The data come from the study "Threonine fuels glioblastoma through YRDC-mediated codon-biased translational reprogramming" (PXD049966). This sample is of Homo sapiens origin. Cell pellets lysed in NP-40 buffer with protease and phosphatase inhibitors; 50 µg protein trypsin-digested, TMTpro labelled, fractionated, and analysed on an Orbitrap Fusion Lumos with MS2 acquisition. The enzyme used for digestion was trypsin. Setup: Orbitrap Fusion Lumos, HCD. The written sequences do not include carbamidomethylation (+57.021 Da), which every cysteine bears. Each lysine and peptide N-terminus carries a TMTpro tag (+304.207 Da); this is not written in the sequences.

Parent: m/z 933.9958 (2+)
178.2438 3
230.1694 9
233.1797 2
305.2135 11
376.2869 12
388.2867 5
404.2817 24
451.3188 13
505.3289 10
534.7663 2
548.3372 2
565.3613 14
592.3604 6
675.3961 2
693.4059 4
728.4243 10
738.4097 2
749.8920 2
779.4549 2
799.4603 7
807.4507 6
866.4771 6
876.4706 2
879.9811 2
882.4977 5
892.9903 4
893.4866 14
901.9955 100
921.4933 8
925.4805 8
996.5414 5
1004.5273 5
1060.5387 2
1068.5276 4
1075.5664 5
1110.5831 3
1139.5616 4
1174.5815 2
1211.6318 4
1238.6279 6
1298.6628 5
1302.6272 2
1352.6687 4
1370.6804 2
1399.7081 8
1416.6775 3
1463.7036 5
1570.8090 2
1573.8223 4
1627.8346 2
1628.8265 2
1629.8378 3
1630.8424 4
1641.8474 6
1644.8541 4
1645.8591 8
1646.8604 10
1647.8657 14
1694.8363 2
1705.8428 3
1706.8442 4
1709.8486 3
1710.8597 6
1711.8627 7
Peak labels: 451.32 is y1 +K | 565.36 is y2 +N | 728.42 is y3 +Y | 799.46 is y4 +A | 1060.54 is y6 +NM[Oxidation] | 1174.58 is y7 +N | 1463.70 is y10 +TST | 404.28 is b1 +V | 505.33 is b2 +T | 592.36 is b3 +S | 693.41 is b4 +T | 807.45 is b5 +N | 921.49 is b6 +N | 1068.53 is b7 +M[Oxidation] | 1139.56 is b8 +A | 1302.63 is b9 +Y | 1416.68 is b10 +N | 548.34 is y2-NH3 | 882.50 is y5-CH4SO | 996.54 is y6-CH4SO | 1110.58 is y7-CH4SO | 1211.63 is y8-CH4SO | 1298.66 is y9-CH4SO | 1399.71 is y10-CH4SO | 675.40 is b4-H2O | 1004.53 is b7-CH4SO | 1075.57 is b8-CH4SO | 1238.63 is b9-CH4SO | 1352.67 is b10-CH4SO | 376.29 is a1 | 779.45 is a5 | 902.00 is prec-CH4SO²⁺ | 925.48 is prec-NH3²⁺ | 305.21 is tag ion
Sequence: VTSTNNM[Oxidation]AYNK
Est. probability: 0.99
Modifications: oxidation on M7
Molecular formula: C67[13C]14H133N17[15N]4O26S
Backbone bonds with an ion: 10 of 10
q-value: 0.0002
Taxon: Homo sapiens
Neutral mass: 1865.977 Da
Order taken from the database: none